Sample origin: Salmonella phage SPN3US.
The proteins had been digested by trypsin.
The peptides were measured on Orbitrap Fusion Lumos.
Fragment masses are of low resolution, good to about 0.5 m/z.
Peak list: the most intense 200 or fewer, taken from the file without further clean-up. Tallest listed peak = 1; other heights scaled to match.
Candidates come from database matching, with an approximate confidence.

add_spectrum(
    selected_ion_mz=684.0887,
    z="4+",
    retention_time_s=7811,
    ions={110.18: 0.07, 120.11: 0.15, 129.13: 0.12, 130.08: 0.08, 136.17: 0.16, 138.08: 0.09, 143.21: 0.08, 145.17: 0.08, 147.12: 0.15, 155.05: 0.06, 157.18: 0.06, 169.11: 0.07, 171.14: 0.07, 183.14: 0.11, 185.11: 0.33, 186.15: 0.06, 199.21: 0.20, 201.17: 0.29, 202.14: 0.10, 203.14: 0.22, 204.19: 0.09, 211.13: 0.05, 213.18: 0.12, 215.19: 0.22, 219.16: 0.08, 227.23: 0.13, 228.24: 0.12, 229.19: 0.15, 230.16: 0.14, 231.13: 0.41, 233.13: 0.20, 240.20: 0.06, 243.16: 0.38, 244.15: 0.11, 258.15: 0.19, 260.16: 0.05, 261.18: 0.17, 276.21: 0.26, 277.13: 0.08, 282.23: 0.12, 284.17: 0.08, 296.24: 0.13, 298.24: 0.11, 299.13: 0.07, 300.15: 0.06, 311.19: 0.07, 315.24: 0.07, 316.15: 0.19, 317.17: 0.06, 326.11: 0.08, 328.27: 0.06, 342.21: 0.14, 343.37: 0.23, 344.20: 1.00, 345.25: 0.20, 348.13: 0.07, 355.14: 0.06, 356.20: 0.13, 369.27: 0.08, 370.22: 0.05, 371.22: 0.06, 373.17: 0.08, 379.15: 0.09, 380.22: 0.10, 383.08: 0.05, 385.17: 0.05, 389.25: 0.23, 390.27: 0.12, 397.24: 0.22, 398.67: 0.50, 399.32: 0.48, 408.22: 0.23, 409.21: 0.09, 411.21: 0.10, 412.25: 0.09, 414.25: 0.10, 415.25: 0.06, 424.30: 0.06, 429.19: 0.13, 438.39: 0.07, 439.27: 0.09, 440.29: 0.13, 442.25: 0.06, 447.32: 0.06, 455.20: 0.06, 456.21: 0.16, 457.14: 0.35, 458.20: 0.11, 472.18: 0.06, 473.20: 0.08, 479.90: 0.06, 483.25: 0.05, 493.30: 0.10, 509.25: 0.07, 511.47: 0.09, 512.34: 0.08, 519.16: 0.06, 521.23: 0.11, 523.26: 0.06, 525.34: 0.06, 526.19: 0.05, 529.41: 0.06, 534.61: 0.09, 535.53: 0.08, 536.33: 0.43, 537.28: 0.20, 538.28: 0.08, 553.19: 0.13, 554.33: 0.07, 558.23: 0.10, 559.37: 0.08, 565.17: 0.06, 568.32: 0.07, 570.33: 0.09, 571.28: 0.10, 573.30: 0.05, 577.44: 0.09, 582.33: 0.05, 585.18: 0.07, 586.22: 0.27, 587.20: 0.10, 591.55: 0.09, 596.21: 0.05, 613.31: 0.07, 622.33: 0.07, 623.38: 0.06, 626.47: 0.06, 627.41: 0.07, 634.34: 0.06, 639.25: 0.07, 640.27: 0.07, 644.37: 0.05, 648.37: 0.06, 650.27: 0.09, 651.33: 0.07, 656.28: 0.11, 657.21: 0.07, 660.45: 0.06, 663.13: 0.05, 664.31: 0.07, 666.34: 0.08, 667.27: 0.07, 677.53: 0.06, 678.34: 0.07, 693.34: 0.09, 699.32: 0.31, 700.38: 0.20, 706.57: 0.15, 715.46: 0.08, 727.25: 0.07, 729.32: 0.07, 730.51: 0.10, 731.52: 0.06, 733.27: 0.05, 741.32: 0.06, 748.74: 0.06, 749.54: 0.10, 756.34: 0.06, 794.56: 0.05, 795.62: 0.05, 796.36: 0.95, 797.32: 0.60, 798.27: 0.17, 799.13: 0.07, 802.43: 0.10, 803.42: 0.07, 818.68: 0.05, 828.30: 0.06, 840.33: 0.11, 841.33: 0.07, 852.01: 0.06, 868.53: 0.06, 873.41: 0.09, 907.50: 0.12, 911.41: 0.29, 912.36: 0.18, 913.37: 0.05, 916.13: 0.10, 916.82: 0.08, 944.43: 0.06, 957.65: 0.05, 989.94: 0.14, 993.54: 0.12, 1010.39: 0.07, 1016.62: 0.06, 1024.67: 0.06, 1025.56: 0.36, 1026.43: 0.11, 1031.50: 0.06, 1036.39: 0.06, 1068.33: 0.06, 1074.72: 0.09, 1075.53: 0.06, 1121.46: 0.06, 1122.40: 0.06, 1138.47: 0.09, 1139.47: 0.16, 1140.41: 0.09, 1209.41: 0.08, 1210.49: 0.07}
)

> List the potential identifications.
DDLLEVAM(+15.99)ELEHIALNDPYFIEK, probability 99%

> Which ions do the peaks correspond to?
147.12 (y1+ +K), 276.21 (y2+ +E), 389.25 (y3+ +I), 536.33 (y4+ +F), 699.32 (y5+ +Y), 796.36 (y6+ +P), 398.67 (y6++), 911.41 (y7+ +D), 1025.56 (y8+ +N), 1138.47 (y9+ +L), 730.51 (y12++ +HIA), 916.13 (y15++ +ELE), 1074.72 (y18++ +VAM(+15.99)), 231.13 (b2+ +DD), 344.20 (b3+ +L), 457.14 (b4+ +L), 586.22 (b5+ +E), 756.34 (b7+ +VA), 706.57 (b12++), 129.13 (y1-H2O+), 258.15 (y2-H2O+), 439.27 (b4-H2O+), 203.14 (a2+), 316.15 (a3+), 110.18 (immonium H), 120.11 (immonium F), 136.17 (immonium Y), 458.20 (b4+ M+1), 537.28 (y4+ M+1), 587.20 (b5+ M+1), 797.32 (y6+ M+1), 912.36 (y7+ M+1), 1026.43 (y8+ M+1)

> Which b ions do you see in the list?
b2, b3, b4, b5, b7 and b12.